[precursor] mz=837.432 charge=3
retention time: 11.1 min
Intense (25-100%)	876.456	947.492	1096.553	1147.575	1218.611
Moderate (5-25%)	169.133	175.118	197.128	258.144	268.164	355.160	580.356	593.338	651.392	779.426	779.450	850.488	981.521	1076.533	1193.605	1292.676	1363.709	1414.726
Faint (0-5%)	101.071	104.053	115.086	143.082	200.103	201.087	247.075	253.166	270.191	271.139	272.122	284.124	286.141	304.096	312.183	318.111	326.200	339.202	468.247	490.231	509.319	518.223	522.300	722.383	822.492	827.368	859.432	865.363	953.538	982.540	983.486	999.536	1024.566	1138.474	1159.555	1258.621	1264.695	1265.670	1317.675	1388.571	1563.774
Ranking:
* LRPAAAAQAMDPVAAEAPGEAYLAR - 99%
Theoretical neutral mass: 2509.2747 Da; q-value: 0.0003; Neutral mass: 2509.274 Da; Residues whose order the peaks leave open: L1-R2, P3-A5, P18-G19, Y22-A24
Peak assignments:
101.071	Q immonium
104.053	M immonium
115.086	int. AA-CO
143.082	int. AA
169.133	int. PV-CO
175.118	y_1
197.128	int. PV
200.103	int. AQ
201.087	int. AE
247.075	int. MD
253.166	b_2-NH3
268.164	int. PVA
270.191	b_2
271.139	int. AAQ
272.122	int. AAE
284.124	int. PGE
318.111	int. AMD
326.200	b_7++
339.202	int. PVAA
355.160	int. EAPG
468.247	int. PVAAE
509.319	b_5
518.223	int. PGEAY
522.300	y_4
580.356	b_6
593.338	y_5
651.392	b_7
722.383	y_6
779.450	b_8
822.492	a_9
850.488	b_9
859.432	y_8-NH3
876.456	y_8
947.492	y_9
953.538	a_10
981.521	b_10
1076.533	y_10
1096.553	b_11
1147.575	y_11
1193.605	b_12
1218.611	y_12
1292.676	b_13
1317.675	y_13
1363.709	b_14
1414.726	y_14
1563.774	b_16

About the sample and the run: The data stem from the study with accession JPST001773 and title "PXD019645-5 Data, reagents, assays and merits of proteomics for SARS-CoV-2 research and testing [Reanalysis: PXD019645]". The peptides result from digestion with trypsin. The measurements were made on Orbitrap Fusion Lumos.